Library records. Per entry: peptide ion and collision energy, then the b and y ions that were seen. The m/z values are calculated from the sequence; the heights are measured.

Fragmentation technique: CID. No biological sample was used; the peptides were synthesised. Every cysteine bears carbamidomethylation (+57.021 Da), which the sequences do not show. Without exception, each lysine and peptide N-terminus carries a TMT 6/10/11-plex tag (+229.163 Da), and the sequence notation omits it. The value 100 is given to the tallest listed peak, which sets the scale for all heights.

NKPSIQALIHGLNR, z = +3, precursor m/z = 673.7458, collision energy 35
> {230.137, 28} <y4 2+>
> {289.162, 2} <y2>
> {298.667, 7} <y5 2+>
> {344.213, 9} <b1>
> {351.239, 16} <b2 2+>
> {355.209, 2} <y6 2+>
> {399.766, 3} <b3 2+>
> {402.246, 4} <y3>
> {411.751, 3} <y7 2+>
> {443.282, 29} <b4 2+>
> {459.267, 28} <y4>
> {499.824, 29} <b5 2+>
> {511.299, 3} <y9 2+>
> {563.853, 53} <b6 2+>
> {567.841, 2} <y10 2+>
> {596.326, 49} <y5>
> {599.371, 100} <b7 2+>
> {611.357, 5} <y11 2+>
> {655.913, 89} <b8 2+>
> {659.883, 9} <y12 2+>
> {701.471, 10} <b2>
> {709.410, 26} <y6>
> {712.456, 48} <b9 2+>
> {780.985, 20} <b10 2+>
> {798.524, 2} <b3>
> {809.496, 10} <b11 2+>
> {822.494, 22} <y7>
> {838.512, 13} <y13 2+>
> {866.038, 7} <b12 2+>
> {885.556, 4} <b4>
> {893.532, 23} <y8>
> {923.059, 32} <b13 2+>
> {998.640, 3} <b5>
> {1021.590, 17} <y9>
> {1126.698, 2} <b6>
> {1134.674, 2} <y10>
> {1197.736, 2} <b7>
> {1310.820, 2} <b8>
> {1318.759, 13} <y12>
> {1423.904, 5} <b9>

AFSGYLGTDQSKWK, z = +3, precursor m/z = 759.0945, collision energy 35
> {301.207, 12} <b1>
> {376.276, 23} <y1>
> {448.276, 10} <b2>
> {460.310, 6} <y3 2+>
> {503.826, 13} <y4 2+>
> {535.308, 9} <b3>
> {562.355, 27} <y2>
> {567.855, 100} <y5 2+>
> {592.329, 15} <b4>
> {625.369, 11} <y6 2+>
> {675.893, 6} <y7 2+>
> {704.403, 17} <y8 2+>
> {760.945, 2} <y9 2+>
> {842.477, 13} <y10 2+>
> {857.464, 34} <b12 2+>
> {868.477, 20} <b6>
> {870.988, 14} <y11 2+>
> {914.504, 20} <y12 2+>
> {919.613, 7} <y3>
> {925.498, 7} <b7>
> {950.504, 23} <b13 2+>
> {988.038, 53} <y13 2+>
> {1006.645, 9} <y4>
> {1026.546, 5} <b8>
> {1134.703, 6} <y5>
> {1141.573, 68} <b9>
> {1249.730, 4} <y6>
> {1269.631, 4} <b10>
> {1350.778, 2} <y7>
> {1356.663, 2} <b11>
> {1407.800, 6} <y8>
> {1520.884, 2} <y9>

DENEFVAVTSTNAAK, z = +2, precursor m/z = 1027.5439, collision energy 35
> {345.197, 5} <b1>
> {376.276, 55} <y1>
> {447.313, 20} <y2>
> {474.240, 20} <b2>
> {518.350, 30} <y3>
> {588.283, 10} <b3>
> {632.393, 10} <y4>
> {717.325, 15} <b4>
> {733.441, 15} <y5>
> {790.928, 10} <y13 2+>
> {820.473, 20} <y6>
> {855.449, 20} <y14 2+>
> {864.394, 35} <b5>
> {921.520, 65} <y7>
> {963.462, 100} <b6>
> {1034.499, 15} <b7>
> {1091.626, 40} <y9>
> {1133.568, 40} <b8>
> {1190.694, 20} <y10>
> {1234.615, 10} <b9>
> {1321.647, 5} <b10>
> {1337.763, 10} <y11>
> {1466.805, 10} <y12>
> {1536.738, 10} <b12>
> {1580.848, 35} <y13>
> {1607.775, 10} <b13>
> {1678.812, 15} <b14>
> {1709.891, 5} <y14>

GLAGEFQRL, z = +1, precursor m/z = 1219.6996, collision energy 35
> {400.276, 15} <b2>
> {416.262, 3} <y3>
> {471.313, 23} <b3>
> {528.334, 19} <b4>
> {563.330, 44} <y4>
> {657.377, 64} <b5>
> {692.373, 3} <y5>
> {749.394, 8} <y6>
> {804.445, 44} <b6>
> {820.431, 10} <y7>
> {932.504, 70} <b7>
> {933.515, 11} <y8>
> {1088.605, 100} <b8>

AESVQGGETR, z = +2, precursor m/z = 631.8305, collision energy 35
> {276.167, 65} <y2>
> {301.207, 15} <b1>
> {405.209, 4} <y3>
> {430.250, 26} <b2>
> {462.231, 2} <y4>
> {481.731, 2} <y9 2+>
> {517.282, 21} <b3>
> {519.252, 12} <y5>
> {616.350, 44} <b4>
> {647.311, 6} <y6>
> {744.409, 33} <b5>
> {746.379, 9} <y7>
> {801.430, 13} <b6>
> {833.411, 41} <y8>
> {858.452, 15} <b7>
> {962.454, 26} <y9>
> {987.494, 100} <b8>
> {1088.542, 17} <b9>

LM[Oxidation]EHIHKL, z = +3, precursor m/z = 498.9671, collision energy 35
> {313.713, 89} <y3 2+>
> {343.254, 3} <b1>
> {370.255, 49} <y4 2+>
> {378.699, 82} <b4 2+>
> {435.241, 22} <b5 2+>
> {438.784, 27} <y5 2+>
> {489.360, 81} <y2>
> {490.290, 76} <b2>
> {503.771, 14} <b6 2+>
> {576.823, 4} <y7 2+>
> {619.332, 18} <b3>
> {626.419, 100} <y3>
> {739.503, 11} <y4>
> {756.391, 35} <b4>
> {869.475, 25} <b5>

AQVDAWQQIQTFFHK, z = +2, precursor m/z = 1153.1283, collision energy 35
> {376.276, 19} <y1>
> {429.266, 17} <b2>
> {513.335, 26} <y2>
> {528.334, 12} <b3>
> {643.361, 100} <b4>
> {660.403, 28} <y3>
> {714.398, 35} <b5>
> {796.433, 2} <y10 2+>
> {807.471, 21} <y4>
> {831.951, 2} <y11 2+>
> {900.478, 27} <b6>
> {908.519, 27} <y5>
> {938.999, 2} <y13 2+>
> {965.494, 5} <b14 2+>
> {1003.028, 5} <y14 2+>
> {1028.536, 29} <b7>
> {1036.578, 26} <y6>
> {1156.595, 16} <b8>
> {1269.679, 28} <b9>
> {1277.720, 17} <y8>
> {1397.737, 14} <b10>
> {1405.779, 13} <y9>
> {1498.785, 6} <b11>
> {1591.858, 14} <y10>
> {1645.854, 11} <b12>
> {1662.895, 39} <y11>
> {1777.922, 11} <y12>
> {1792.922, 8} <b13>
> {1876.991, 4} <y13>
> {1929.981, 8} <b14>

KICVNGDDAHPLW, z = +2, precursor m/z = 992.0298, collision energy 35
> {318.181, 1} <y2>
> {415.234, 10} <y3>
> {552.293, 2} <y4>
> {562.262, 2} <y10 2+>
> {587.428, 16} <b1>
> {623.330, 19} <y5>
> {680.868, 60} <b8 2+>
> {698.819, 1} <y12 2+>
> {700.512, 5} <b2>
> {716.387, 50} <b9 2+>
> {738.357, 8} <y6>
> {784.916, 84} <b10 2+>
> {833.443, 20} <b11 2+>
> {853.384, 2} <y7>
> {860.543, 10} <b3>
> {889.985, 100} <b12 2+>
> {910.405, 4} <y8>
> {959.611, 98} <b4>
> {1024.448, 3} <y9>
> {1073.654, 6} <b5>
> {1123.517, 1} <y10>
> {1130.676, 2} <b6>
> {1245.703, 24} <b7>
> {1283.547, 2} <y11>
> {1360.729, 35} <b8>
> {1396.631, 4} <y12>
> {1431.767, 25} <b9>
> {1568.826, 24} <b10>

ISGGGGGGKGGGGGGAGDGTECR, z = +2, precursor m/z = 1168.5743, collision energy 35
> {335.150, 2} <y2>
> {430.286, 2} <b2>
> {544.329, 1} <b4>
> {604.241, 2} <y14 2+>
> {622.261, 65} <y5>
> {658.372, 1} <b6>
> {715.394, 2} <b7>
> {736.405, 1} <b15 2+>
> {737.288, 2} <y6>
> {772.415, 4} <b8>
> {794.310, 3} <y7>
> {857.947, 12} <b18 2+>
> {865.347, 2} <y8>
> {922.368, 4} <y9>
> {953.935, 2} <y21 2+>
> {979.390, 3} <y10>
> {997.451, 12} <y22 2+>
> {1001.503, 1} <b21 2+>
> {1036.411, 4} <y11>
> {1081.518, 5} <b22 2+>
> {1093.433, 3} <y12>
> {1129.673, 17} <b9>
> {1150.454, 16} <y13>
> {1207.476, 7} <y14>
> {1243.716, 3} <b11>
> {1300.737, 1} <b12>
> {1414.780, 1} <b14>
> {1542.839, 7} <b16>
> {1564.734, 1} <y15>
> {1621.755, 1} <y16>
> {1678.776, 2} <y17>
> {1714.887, 100} <b18>
> {1906.862, 2} <y21>
> {1993.894, 9} <y22>

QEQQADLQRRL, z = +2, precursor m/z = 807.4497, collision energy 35
> {288.203, 2} <y2>
> {358.229, 5} <b1>
> {487.271, 15} <b2>
> {564.318, 3} <y9 2+>
> {572.363, 5} <y4>
> {615.330, 5} <b3>
> {628.839, 1} <y10 2+>
> {663.852, 5} <b9 2+>
> {685.447, 58} <y5>
> {741.902, 41} <b10 2+>
> {743.389, 11} <b4>
> {800.474, 2} <y6>
> {814.426, 5} <b5>
> {871.511, 1} <y7>
> {929.453, 100} <b6>
> {1042.537, 3} <b7>
> {1127.628, 5} <y9>
> {1170.595, 4} <b8>
> {1326.696, 6} <b9>